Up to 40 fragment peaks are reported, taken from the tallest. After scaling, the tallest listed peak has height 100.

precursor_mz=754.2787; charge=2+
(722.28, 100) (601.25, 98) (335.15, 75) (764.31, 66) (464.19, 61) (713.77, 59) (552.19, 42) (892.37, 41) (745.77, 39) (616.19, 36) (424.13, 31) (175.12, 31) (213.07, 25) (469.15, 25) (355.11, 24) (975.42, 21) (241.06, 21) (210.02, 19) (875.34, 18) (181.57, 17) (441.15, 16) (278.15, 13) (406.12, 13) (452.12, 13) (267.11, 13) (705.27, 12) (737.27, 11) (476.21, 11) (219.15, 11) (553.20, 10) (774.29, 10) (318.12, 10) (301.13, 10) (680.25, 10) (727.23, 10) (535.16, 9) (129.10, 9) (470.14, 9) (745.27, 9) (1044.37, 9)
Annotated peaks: {"y(1) +R": 175.12, "y(2) +C(+57.02)": 335.15, "y(3) +E": 464.19, "y(4) +H": 601.25, "y(5) +Y": 764.31, "y(6) +Q": 892.37, "b(2) +C(+39.99)P": 241.06, "b(3) +N": 355.11, "b(4) +N": 469.15, "b(5) +M(+15.99)": 616.19, "b(8) +QYH": 1044.37, "y(2)-NH3": 318.12, "y(6)-NH3": 875.34, "b(4)-NH3": 452.12, "b(5)-CH4SO": 552.19, "a(2)": 213.07, "a(4)": 441.15, "precursor-CH4SO(2+)": 722.28, "precursor-H2O(2+)": 745.27, "precursor-NH3(2+)": 745.77, "int(HE)": 267.11, "int(YH)": 301.13}
Interpretation: C(+39.99)PNNM(+15.99)QYHEC(+57.02)R, moderate

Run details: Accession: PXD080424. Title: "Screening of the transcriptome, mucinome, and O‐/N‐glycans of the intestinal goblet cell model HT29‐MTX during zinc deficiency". The analysed material came from Homo sapiens. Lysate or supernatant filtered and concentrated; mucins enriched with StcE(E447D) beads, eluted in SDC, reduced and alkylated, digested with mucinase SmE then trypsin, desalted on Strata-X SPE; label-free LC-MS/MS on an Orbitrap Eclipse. Digestion was done with trypsin. Recorded with HCD fragmentation (instrument: Orbitrap Eclipse).